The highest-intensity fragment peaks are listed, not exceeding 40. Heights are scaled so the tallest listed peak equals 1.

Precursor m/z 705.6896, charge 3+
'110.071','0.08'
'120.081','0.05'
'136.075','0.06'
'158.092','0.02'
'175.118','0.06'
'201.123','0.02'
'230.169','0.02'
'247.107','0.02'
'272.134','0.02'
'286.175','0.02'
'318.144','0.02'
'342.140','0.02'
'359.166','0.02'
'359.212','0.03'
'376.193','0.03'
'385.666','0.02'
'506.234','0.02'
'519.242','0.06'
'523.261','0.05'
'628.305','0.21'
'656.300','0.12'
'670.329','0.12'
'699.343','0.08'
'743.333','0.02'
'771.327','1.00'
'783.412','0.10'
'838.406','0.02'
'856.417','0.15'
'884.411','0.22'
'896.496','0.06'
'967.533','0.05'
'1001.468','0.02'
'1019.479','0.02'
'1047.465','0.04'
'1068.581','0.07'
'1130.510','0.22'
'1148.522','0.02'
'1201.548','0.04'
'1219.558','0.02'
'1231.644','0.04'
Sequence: [TMT6plex]-EC[Carbamidomethyl]HDIYTALLFFSNR, probability 99%
Mods: a TMT 6/10/11-plex tag on the N-terminus and carbamidomethylation on C2 | Molecular formula: C93[13C]4H144N23[15N]O27S | Error: +0.6 ppm | Explained intensity: 94% | From protein: phosphatidylinositol-3,5-bisphosphate 3-phosphatase (NEMVEDRAFT_v1g235730, A7SNP0) | Location: 90-104
Peaks accounted for: 110.071: imm(H) | 120.081: imm(F) | 136.075: imm(Y) | 158.092: y_1-NH3 | 175.118: y_1 | 230.169: whole tag | 272.134: y_2-NH3 | 286.175: TAL internal | 359.166: y_3-NH3 | 359.212: b_1 | 376.193: y_3 | 506.234: y_4-NH3 | 519.242: b_2 | 523.261: y_4 | 628.305: a_3 | 656.300: b_3 | 670.329: y_5 | 743.333: a_4 | 771.327: b_4 | 783.412: y_6 | 856.417: a_5 | 884.411: b_5 | 896.496: y_7 | 967.533: y_8 | 1019.479: a_6 | 1047.465: b_6 | 1068.581: y_9 | 1130.510: b_7-H2O | 1148.522: b_7 | 1201.548: b_8-H2O | 1219.558: b_8 | 1231.644: y_10

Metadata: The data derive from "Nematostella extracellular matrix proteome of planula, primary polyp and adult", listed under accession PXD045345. Organism(s): Nematostella vectensis. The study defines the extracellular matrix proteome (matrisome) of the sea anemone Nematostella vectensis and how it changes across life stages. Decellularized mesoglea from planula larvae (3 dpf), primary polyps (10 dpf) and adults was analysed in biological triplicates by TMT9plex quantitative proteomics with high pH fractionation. Sample details: material: decellularized mesoglea (extracellular matrix). The digest was prepared with trypsin. MS/MS acquired on Q Exactive.